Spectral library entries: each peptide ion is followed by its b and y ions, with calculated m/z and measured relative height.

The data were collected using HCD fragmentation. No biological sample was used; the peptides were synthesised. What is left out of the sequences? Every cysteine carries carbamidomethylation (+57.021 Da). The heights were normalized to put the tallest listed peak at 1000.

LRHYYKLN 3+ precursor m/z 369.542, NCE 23
133.061/430 [y1]
204.129/460 [b3²⁺]
246.145/70 [y2]
270.192/200 [b2]
285.661/120 [b4²⁺]
350.687/260 [y5²⁺]
367.193/150 [b5²⁺]
374.240/260 [y3]
407.251/1000 [b3]
419.216/80 [y6²⁺]
431.240/390 [b6²⁺]
487.782/320 [b7²⁺]
537.303/480 [y4]
570.315/180 [b4]
700.366/180 [y5]
733.378/340 [b5]
861.473/70 [b6]

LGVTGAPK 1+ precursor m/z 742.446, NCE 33
147.113/90 [y1]
171.113/30 [b2]
244.166/1000 [y2]
270.181/40 [b3]
315.203/160 [y3]
371.229/30 [b4]
372.224/270 [y4]
428.250/60 [b5]
473.272/240 [y5]
499.287/220 [b6]
572.340/60 [y6]
596.340/20 [b7]
629.362/50 [y7]

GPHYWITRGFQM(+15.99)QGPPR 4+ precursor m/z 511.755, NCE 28
155.081/93 [b2]
175.119/198 [y1]
185.116/58 [y3²⁺]
272.172/128 [y2]
292.140/105 [b3]
321.145/47 [b5²⁺]
351.174/35 [y6²⁺]
369.224/709 [y3]
377.687/35 [b6²⁺]
426.246/1000 [y4]
448.560/151 [b11³⁺]
497.571/256 [b12³⁺]
506.262/128 [b8²⁺]
534.772/47 [b9²⁺]
554.305/407 [y5]
559.265/116 [b14³⁺]
595.298/163 [y10²⁺]
608.307/302 [b10²⁺]
641.283/81 [b5]
645.822/151 [y11²⁺]
672.336/930 [b11²⁺]
701.340/47 [y6]
702.364/70 [y12²⁺]
745.854/267 [b12²⁺]
754.367/105 [b6]

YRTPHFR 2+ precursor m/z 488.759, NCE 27
175.119/980 [y1]
320.172/450 [b2]
322.187/150 [y2]
328.169/170 [b5²⁺]
401.703/180 [b6²⁺]
421.219/280 [b3]
459.246/370 [y3]
556.299/640 [y4]
655.331/300 [b5]
657.347/1000 [y5]
802.399/790 [b6]

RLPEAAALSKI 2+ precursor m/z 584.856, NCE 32
132.102/80 [y1]
260.197/320 [y2]
270.192/50 [b2]
284.166/20 [b5²⁺]
319.685/110 [b6²⁺]
347.229/210 [y3]
355.203/90 [b7²⁺]
411.745/40 [b8²⁺]
455.261/50 [b9²⁺]
460.313/40 [y4]
496.288/60 [b4]
519.309/30 [b10²⁺]
531.350/20 [y5]
567.325/110 [b5]
638.362/280 [b6]
673.424/20 [y7]
709.399/790 [b7]
822.483/880 [b8]
899.520/30 [y9]
909.515/1000 [b9]
1037.610/50 [b10]

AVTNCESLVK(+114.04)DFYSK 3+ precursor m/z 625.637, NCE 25
147.113/40 [y1]
171.113/220 [b2]
234.145/80 [y2]
272.160/40 [b3]
397.208/50 [y3]
451.224/110 [y6²⁺]
500.759/70 [y7²⁺]
544.277/60 [y4]
546.234/20 [b5]
557.301/40 [y8²⁺]
600.817/20 [y9²⁺]
659.304/130 [y5]
745.353/160 [y11²⁺]
802.375/140 [y12²⁺]
852.898/1000 [y13²⁺]
875.393/30 [b8]
901.441/210 [y6]
902.433/110 [y14²⁺]
1000.510/100 [y7]
1113.594/30 [y8]
1200.626/70 [y9]
1329.668/20 [y10]

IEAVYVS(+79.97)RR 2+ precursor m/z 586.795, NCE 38
175.119/490 [y1]
243.134/1000 [b2]
314.171/590 [b3]
331.220/60 [y2]
413.239/60 [b4]
760.350/30 [y5]

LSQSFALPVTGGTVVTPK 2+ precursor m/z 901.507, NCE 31
147.113/90 [y1]
201.123/70 [b2]
244.166/120 [y2]
329.182/50 [b3]
345.213/100 [y3]
416.214/70 [b4]
444.282/50 [y4]
528.308/30 [y11²⁺]
543.350/30 [y5]
634.320/80 [b6]
747.404/40 [b7]
758.441/80 [y8]
859.488/80 [y9]
958.557/30 [y10]
1055.609/1000 [y11]
1168.694/160 [y12]
1239.731/150 [y13]
1386.799/40 [y14]
1473.831/40 [y15]

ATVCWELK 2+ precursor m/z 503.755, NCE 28
147.113/110 [y1]
173.092/350 [b2]
260.197/140 [y2]
272.160/10 [b3]
368.178/60 [y5²⁺]
389.239/60 [y3]
417.713/310 [y6²⁺]
432.191/20 [b4]
468.236/80 [y7²⁺]
575.319/290 [y4]
735.349/1000 [y5]
747.313/10 [b6]
834.418/860 [y6]
935.466/90 [y7]

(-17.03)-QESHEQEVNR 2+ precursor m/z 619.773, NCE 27
175.119/280 [y1]
241.082/100 [b2]
289.162/310 [y2]
388.230/460 [y3]
456.220/740 [y7²⁺]
465.173/770 [b4]
499.736/570 [y8²⁺]
517.273/580 [y4]
594.215/650 [b5]
645.331/1000 [y5]
722.274/370 [b6]
774.374/960 [y6]
851.317/480 [b7]
950.385/350 [b8]
1064.428/230 [b9]

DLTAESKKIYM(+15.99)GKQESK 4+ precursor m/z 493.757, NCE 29
147.113/60 [y1]
229.118/100 [b2]
234.145/90 [y2]
330.166/20 [b3]
481.594/40 [y12³⁺]
493.779/120 [b9²⁺]
524.608/60 [y13³⁺]
548.287/260 [y14³⁺]
550.276/20 [y9²⁺]
581.970/1000 [y15³⁺]
614.324/30 [y10²⁺]
619.664/20 [y16³⁺]
676.362/30 [y6]
678.371/20 [y11²⁺]
721.887/60 [y12²⁺]
786.409/110 [y13²⁺]
821.927/30 [y14²⁺]

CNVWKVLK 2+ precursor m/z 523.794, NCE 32
147.113/1000 [y1]
260.197/370 [y2]
275.081/610 [b2]
359.265/260 [y3]
374.149/400 [b3]
394.200/40 [b6²⁺]
443.779/60 [y7²⁺]
487.360/190 [y4]
560.229/110 [b4]
673.440/600 [y5]
772.508/360 [y6]
787.392/290 [b6]
886.551/110 [y7]
900.476/160 [b7]

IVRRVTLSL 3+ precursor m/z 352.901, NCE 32
132.102/840 [y1]
213.160/50 [b2]
219.134/230 [y2]
263.185/440 [b4²⁺]
312.719/90 [b5²⁺]
332.218/30 [y3]
363.243/1000 [b6²⁺]
369.261/50 [b3]
419.785/430 [b7²⁺]
463.301/490 [b8²⁺]
472.306/30 [y8²⁺]
525.362/30 [b4]
725.478/110 [b6]
838.562/50 [b7]

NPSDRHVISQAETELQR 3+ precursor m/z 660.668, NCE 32
175.119/210 [y1]
212.103/120 [b2]
299.135/20 [b3]
303.178/90 [y2]
323.680/20 [y5²⁺]
354.165/470 [b6²⁺]
388.201/20 [y6²⁺]
403.699/700 [b7²⁺]
414.162/30 [b4]
416.262/250 [y3]
460.241/280 [b8²⁺]
487.749/30 [y8²⁺]
503.757/160 [b9²⁺]
531.265/30 [y9²⁺]
545.304/230 [y4]
567.786/190 [b10²⁺]
570.263/100 [b5]
603.305/150 [b11²⁺]
646.352/650 [y5]
667.826/50 [b12²⁺]
705.870/20 [y12²⁺]
707.322/620 [b6]
718.350/20 [b13²⁺]
775.394/720 [y6]
782.871/20 [b14²⁺]
783.921/140 [y13²⁺]
806.390/300 [b7]
839.413/10 [b15²⁺]
841.434/150 [y14²⁺]
846.432/960 [y7]
884.950/360 [y15²⁺]
903.442/20 [b16²⁺]
919.474/170 [b8]
933.477/120 [y16²⁺]
974.490/250 [y8]
1006.506/60 [b9]
1061.522/1000 [y9]
1134.565/30 [b10]
1174.606/270 [y10]
1273.675/10 [y11]